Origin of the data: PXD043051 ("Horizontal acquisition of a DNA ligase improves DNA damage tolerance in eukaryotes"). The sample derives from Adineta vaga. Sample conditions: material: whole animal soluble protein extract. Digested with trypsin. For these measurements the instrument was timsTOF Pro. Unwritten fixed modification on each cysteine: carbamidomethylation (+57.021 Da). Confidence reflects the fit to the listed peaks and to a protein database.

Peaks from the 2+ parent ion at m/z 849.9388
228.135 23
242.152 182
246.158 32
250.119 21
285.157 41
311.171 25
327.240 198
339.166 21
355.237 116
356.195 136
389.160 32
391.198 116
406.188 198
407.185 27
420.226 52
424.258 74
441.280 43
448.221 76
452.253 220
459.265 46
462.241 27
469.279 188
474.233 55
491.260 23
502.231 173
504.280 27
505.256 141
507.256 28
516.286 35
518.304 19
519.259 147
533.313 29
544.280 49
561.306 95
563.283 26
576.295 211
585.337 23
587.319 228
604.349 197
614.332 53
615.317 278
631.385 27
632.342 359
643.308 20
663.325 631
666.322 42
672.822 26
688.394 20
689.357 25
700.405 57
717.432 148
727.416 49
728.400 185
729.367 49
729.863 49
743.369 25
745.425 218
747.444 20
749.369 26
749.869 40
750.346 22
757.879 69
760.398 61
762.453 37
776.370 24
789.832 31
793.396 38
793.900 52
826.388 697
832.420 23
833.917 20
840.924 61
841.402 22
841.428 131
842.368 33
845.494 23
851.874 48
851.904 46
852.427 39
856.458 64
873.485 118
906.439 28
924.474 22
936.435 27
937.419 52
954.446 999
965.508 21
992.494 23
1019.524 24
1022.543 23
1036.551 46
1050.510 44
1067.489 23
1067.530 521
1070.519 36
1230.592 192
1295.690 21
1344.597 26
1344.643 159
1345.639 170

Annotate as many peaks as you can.
246.16 y2, 406.19 y3, 505.26 y4, 576.30 y5, 663.33 y6, 826.39 y7, 954.45 y8, 1067.53 y9, 1230.59 y10, 1344.64 y11, 672.82 y11^2+, 729.37 y12^2+, 757.88 y13^2+, 793.40 y14^2+, 242.15 b3, 355.24 b4, 469.28 b5, 632.34 b6, 745.43 b7, 873.49 b8, 1036.55 b9, 389.16 y3-17, 936.44 y8-18, 937.42 y8-17, 1050.51 y9-17, 749.37 y13-17^2+, 452.25 b5-17, 614.33 b6-18, 615.32 b6-17, 727.42 b7-18, 728.40 b7-17, 856.46 b8-17, 1019.52 b9-17, 327.24 a4, 441.28 a5, 604.35 a6, 717.43 a7, 845.49 a8, 840.92 precursor-18^2+, 841.43 precursor-17^2+, 228.14 int LN, 285.16 int GLN, 356.20 int AGLN, 391.20 int LNY, 448.22 int GLNY, 504.28 int LNYI, 519.26 int NYIQ, 729.86 y12^2+ M+1, 749.87 y13-17^2+ M+1, 793.90 y14^2+ M+1, 1345.64 y11 M+1

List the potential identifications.
IAGLNYIQYSAVCAR (99%)